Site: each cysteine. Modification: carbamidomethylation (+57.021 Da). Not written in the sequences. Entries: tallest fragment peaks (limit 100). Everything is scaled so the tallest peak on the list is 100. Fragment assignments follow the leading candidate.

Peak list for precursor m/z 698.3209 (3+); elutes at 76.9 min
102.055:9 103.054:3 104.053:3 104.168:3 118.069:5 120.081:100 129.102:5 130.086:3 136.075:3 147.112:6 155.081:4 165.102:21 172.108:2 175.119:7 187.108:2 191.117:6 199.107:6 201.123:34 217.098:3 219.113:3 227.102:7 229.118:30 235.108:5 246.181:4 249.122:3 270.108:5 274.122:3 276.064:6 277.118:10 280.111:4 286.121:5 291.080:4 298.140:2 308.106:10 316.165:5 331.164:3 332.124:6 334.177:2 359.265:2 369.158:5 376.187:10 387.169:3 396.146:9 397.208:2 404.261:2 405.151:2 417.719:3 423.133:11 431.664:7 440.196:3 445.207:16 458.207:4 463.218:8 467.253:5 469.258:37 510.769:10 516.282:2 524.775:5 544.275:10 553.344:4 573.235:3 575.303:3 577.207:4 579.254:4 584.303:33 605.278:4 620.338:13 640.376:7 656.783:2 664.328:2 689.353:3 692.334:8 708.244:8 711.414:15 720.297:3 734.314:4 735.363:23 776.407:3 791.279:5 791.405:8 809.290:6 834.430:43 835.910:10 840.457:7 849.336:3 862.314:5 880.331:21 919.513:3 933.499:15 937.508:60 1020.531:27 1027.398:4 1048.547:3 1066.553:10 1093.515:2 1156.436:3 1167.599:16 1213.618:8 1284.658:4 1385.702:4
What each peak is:
* 102.055 = imm(E)
* 104.053 = imm(M)
* 120.081 = imm(F)
* 129.102 = y1-H2O
* 130.086 = y1-NH3
* 147.112 = y1
* 155.081 = int(PG)
* 191.117 = int(AF-CO)
* 199.107 = int(EP-CO)
* 219.113 = int(AF)
* 227.102 = int(EP)
* 246.181 = y2
* 249.122 = int(FE-CO)
* 270.108 = int(DPG)
* 276.064 = int(CD)
* 277.118 = int(FE)
* 280.111 = a2
* 286.121 = int(PGM)
* 298.140 = int(PEA)
* 308.106 = b2
* 359.265 = y3
* 387.169 = int(PGMT)
* 423.133 = b3
* 445.207 = int(AFEP)
* 458.207 = int(PGMTA)
* 469.258 = y9 2+
* 524.775 = y10-H2O 2+
* 553.344 = y5
* 577.207 = b5
* 579.254 = int(PEASGH)
* 605.278 = int(PGMTAF)
* 640.376 = y6
* 708.244 = b6
* 711.414 = y7
* 791.279 = b7-H2O
* 809.290 = b7
* 835.910 = y16 2+
* 840.457 = y8
* 862.314 = b8-H2O
* 880.331 = b8
* 937.508 = y9
* 1027.398 = b9
* 1048.547 = y10-H2O
* 1066.553 = y10
* 1156.436 = b10
* 1213.618 = y11
* 1284.658 = y12
* 1385.702 = y13
Possible sequences:
  FCDPGMTAFEPEASGHLVK	confident
PTMs: only the fixed ones | Molecular formula: C92H137N23O29S2 | Precursor mass error: +0.7 ppm | Share of listed intensity explained: 52% | From protein: UMP-CMP kinase (AXG93_2265s1060, A0A176WCD6) | Residues: 323-341 | Measured neutral mass: 2091.941 Da | Order taken from the database: F1-C2, P4-G5, G15-H16

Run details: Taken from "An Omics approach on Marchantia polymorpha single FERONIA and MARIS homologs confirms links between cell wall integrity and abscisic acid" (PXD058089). The sample under study is from Marchantia polymorpha. The sample: run type: fraction series; material: thallus with rhizoids; pooled conditions: Tak-1, Tak-2, Mpfer-1, Mpmri-1; extract: strong cation exchange fractionation; fraction: SCX fraction 8. Protease used: trypsin. Instrument = Q Exactive Plus; fragmentation = HCD.